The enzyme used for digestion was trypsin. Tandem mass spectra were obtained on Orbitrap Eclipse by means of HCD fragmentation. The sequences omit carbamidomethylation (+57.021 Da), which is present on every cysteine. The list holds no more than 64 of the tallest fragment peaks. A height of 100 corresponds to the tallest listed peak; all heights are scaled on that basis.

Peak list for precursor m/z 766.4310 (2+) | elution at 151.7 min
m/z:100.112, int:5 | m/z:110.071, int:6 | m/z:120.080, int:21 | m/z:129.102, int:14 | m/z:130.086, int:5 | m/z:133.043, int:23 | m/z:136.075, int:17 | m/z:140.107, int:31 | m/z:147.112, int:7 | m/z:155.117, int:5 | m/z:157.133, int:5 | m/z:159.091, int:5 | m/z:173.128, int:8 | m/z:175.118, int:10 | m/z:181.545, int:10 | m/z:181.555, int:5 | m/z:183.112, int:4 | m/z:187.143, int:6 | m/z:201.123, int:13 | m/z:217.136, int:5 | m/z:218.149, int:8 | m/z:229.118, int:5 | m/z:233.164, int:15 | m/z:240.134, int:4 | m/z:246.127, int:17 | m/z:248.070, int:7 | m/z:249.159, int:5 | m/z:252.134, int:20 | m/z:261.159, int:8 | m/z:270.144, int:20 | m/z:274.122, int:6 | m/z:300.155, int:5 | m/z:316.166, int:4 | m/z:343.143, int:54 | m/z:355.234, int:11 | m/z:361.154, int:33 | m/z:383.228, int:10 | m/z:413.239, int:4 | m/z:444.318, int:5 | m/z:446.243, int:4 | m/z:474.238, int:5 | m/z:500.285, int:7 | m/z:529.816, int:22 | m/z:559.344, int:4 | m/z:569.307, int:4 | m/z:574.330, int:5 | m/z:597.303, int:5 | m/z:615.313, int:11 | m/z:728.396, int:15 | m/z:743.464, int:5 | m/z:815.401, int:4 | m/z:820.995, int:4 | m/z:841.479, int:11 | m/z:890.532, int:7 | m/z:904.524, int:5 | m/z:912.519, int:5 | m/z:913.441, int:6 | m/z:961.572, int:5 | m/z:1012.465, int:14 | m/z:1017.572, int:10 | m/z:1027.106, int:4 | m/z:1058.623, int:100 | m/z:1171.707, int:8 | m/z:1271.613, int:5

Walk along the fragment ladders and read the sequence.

Neutral mass 1530.847 Da (precursor m/z 766.4310, 2+).

Take water plus a proton (19.018) as the start and read the y series from the C-terminus:
y1 147.112: +128.094 = K
y2 218.149: +71.037 = A
y4 444.318: +226.169 = perhaps L/I + L/I
y5 559.344: +115.026 = D
y ion 743.464: +184.120 = a mass that would fit A + L/I
y ion 890.532: +147.068 = F
y ion 961.572: +71.040 = A
y ion 1058.623: +97.051 = P
y ion 1171.707: +113.084 = L/I
Step from the final y ion to the whole peptide (MH+): 360.15 = an unread stretch

b series, N-terminal end first, starting from the mass of a proton (1.007):
b2 201.123: +200.116 = a mass that would fit L/I + S, or T + V
b3 361.154: +160.031 = C(+57.02)
b4 474.238: +113.084 = L/I

Reading, N- to C-terminus: <200.116>CLPAF<184.120>D<226.169>AK (unresolved stretches are given as masses). L stands for leucine or isoleucine, which have the same mass.

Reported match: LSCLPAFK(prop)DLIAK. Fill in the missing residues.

LS accounts for the 200.116 gap (calc. 200.116).
K(prop) accounts for the 184.120 gap (calc. 184.121).
LI accounts for the 226.169 gap (calc. 226.168).
Its calculated mass is 1530.848 Da, and the precursor gives 1530.847.

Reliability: 0.90
Ion assignments: 1058.623 y9; 343.143 b3-H2O; 361.154 b3; 133.043 C(cam) immonium; 529.816 y9(2+); 120.080 F immonium; 246.127 int. CL-CO; 728.396 int. PAFK(prop)DL; 129.102 y1-H2O; 201.123 b2; 615.313 int. PAFK(prop)D; 1171.707 y10; 218.149 y2; 173.128 a2; 147.112 y1; 248.070 int. SC; 500.285 int. PAFK(prop); 890.532 y7; 274.122 int. CL; 444.318 y4; 474.238 b4; 300.155 int. K(prop)D; 743.464 y6; 130.086 y1-NH3; 229.118 int. DL; 961.572 y8; 446.243 a4; 316.166 int. PAF; 413.239 int. K(prop)DL; 559.344 y5; 183.112 b2-H2O